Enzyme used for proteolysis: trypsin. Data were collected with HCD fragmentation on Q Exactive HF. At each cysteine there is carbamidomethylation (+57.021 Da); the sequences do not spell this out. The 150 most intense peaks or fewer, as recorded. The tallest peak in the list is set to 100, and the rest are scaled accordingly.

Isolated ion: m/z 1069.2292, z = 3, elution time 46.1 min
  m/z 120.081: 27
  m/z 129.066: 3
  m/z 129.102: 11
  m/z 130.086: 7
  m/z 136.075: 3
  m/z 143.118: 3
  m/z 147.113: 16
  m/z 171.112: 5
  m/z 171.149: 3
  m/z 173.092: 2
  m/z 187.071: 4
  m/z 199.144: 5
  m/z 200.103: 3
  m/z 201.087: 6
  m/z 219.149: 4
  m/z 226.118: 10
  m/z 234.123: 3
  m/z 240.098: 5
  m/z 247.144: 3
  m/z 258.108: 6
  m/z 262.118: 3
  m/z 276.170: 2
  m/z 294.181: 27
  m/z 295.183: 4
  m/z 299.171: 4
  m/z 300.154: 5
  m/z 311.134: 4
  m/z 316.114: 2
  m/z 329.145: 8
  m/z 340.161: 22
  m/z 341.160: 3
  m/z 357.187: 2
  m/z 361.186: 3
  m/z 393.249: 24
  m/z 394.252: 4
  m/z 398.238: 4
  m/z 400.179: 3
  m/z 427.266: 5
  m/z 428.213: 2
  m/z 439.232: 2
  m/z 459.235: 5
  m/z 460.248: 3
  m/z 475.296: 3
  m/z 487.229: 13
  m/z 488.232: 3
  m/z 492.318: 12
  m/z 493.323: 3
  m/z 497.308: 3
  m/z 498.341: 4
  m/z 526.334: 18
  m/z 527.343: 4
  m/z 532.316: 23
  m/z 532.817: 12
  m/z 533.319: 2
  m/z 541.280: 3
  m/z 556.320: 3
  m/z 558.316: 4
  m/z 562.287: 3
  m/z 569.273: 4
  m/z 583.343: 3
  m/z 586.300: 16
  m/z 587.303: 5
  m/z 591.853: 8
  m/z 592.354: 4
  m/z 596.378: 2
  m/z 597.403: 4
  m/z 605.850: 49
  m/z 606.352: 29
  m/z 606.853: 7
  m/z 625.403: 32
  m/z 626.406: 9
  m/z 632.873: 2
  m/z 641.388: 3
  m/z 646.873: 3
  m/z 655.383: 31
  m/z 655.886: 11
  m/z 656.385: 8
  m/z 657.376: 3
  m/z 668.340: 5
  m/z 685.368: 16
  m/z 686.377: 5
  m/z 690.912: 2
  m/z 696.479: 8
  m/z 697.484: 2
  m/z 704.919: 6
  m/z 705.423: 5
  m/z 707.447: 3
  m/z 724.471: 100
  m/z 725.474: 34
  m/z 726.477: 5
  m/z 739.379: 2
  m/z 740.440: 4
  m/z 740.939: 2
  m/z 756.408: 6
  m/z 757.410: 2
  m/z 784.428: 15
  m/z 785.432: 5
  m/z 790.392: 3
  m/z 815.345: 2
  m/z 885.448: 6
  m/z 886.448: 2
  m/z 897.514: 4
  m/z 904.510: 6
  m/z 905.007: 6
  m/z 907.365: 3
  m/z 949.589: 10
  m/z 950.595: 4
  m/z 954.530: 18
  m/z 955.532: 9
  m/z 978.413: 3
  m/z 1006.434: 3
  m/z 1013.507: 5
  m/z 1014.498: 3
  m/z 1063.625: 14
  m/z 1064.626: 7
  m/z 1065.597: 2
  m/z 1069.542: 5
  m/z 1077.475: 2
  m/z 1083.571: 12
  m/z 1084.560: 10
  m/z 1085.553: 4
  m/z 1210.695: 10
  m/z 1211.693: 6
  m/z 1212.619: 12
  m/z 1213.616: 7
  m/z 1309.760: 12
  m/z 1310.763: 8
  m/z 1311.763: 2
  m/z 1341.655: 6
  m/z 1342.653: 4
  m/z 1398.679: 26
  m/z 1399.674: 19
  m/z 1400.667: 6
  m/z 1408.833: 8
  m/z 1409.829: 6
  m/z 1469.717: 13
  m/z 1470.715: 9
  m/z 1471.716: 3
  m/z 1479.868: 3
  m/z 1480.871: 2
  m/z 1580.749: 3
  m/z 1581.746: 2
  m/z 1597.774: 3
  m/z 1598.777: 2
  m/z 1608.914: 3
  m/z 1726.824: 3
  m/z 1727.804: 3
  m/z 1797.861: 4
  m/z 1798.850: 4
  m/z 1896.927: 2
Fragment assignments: 120.08 Imm-F, 129.07 AG internal, 129.10 y1-H2O, 130.09 y1-NH3, 136.08 Imm-Y, 143.12 VA-CO internal, 147.11 y1, 171.11 VA internal, 171.15 VV-CO internal, 173.09 AE-CO internal, 187.07 GE internal, 199.14 VV internal, 200.10 QA internal, 201.09 AE internal, 219.15 FV-CO internal, 226.12 PQ internal, 234.12 NF-CO internal, 240.10 EQ-H2O internal, 247.14 FV internal, 258.11 EQ internal, 262.12 NF internal, 276.17 y2-H2O, 294.18 y2, 295.18 y2+i, 299.17 GQL internal, 300.15 VAE internal, 311.13 AEQ-H2O internal, 316.11 GEE internal, 329.15 AEQ internal, 340.16 PQN internal, 361.19 NFV internal, 393.25 y3, 394.25 y3+i, 398.24 GQLV internal, 427.27 b4, 428.21 VAEQ internal, 439.23 VPQN internal, 475.30 b9²⁺, 487.23 PQNF internal, 488.23 PQNF internal+i, 492.32 y4, 493.32 y4+i, 498.34 a5, 526.33 b5, 527.34 b5+i, 532.32 b10²⁺, 532.82 b10²⁺+i, 533.32 b10²⁺+2i, 586.30 PQNFV internal, 587.30 PQNFV internal+i, 605.85 b11²⁺, 606.35 b11²⁺+i, 606.85 b11²⁺+2i, 625.40 b6, 626.41 b6+i, 646.87 b12-NH3²⁺, 655.38 y5, 656.39 y5+i, 685.37 PQNFVV internal, 686.38 PQNFVV internal+i, 696.48 a7, 697.48 a7+i, 704.92 b13²⁺, 705.42 b13²⁺+i, 707.45 b7-NH3, 724.47 b7, 725.47 b7+i, 726.48 b7+2i, 740.44 b14²⁺, 740.94 b14²⁺+i, 784.43 y6, 785.43 y6+i, 790.39 y14-H2O²⁺, 897.51 y7, 904.51 b17²⁺, 905.01 b17²⁺+i, 949.59 b9, 950.60 b9+i, 954.53 y8, 955.53 y8+i, 1063.63 b10, 1064.63 b10+i, 1083.57 y9, 1210.70 b11, 1211.69 b11+i, 1212.62 y10, 1213.62 y10+i, 1309.76 b12, 1310.76 b12+i, 1311.76 b12+2i, 1341.66 y11, 1342.65 y11+i, 1398.68 y12, 1399.67 y12+i, 1400.67 y12+2i, 1408.83 b13, 1409.83 b13+i, 1469.72 y13, 1470.72 y13+i, 1471.72 y13+2i, 1479.87 b14, 1480.87 b14+i, 1580.75 y14-NH3, 1581.75 y14-NH3+i, 1597.77 y14, 1598.78 y14+i, 1608.91 b15, 1726.82 y15, 1797.86 y16, 1798.85 y16+i, 1896.93 y17
Candidates, best first: {"KGQLVVVPQNFVVAEQAGEEEGLEYVVFK": "99%"}
Molecular formula: C147H229N35O45 | Error: -1.5 ppm | Bond coverage: 24 of 28 | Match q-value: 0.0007 | Observed mass: 3204.666 Da